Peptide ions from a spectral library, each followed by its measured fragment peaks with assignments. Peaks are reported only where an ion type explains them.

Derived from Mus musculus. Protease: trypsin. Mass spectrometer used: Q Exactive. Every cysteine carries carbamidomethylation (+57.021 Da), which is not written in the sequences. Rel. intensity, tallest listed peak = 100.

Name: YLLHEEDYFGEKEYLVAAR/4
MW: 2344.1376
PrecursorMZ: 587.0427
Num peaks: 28
175.119 83 y1
177.103 19 FG-CO internal
205.097 10 FG internal
240.135 28 EK-H2O internal
246.156 11 y2
249.160 50 a2
251.151 30 LH internal
258.146 9 EK internal
267.109 10 HE internal
277.155 19 b2
283.144 39 YF-CO internal
311.139 26 YF internal
317.193 89 y3
416.262 100 y4
444.211 11 GEKE internal
475.275 10 y8++
511.180 23 HEED internal
529.349 26 y5
568.311 10 y10++
641.843 26 y11++
656.347 8 b5
821.456 58 y7
827.371 8 b13++
900.410 30 b7
949.546 8 y8
1063.474 18 b8
1135.612 11 y10
1396.606 9 b11
Reliability: 99%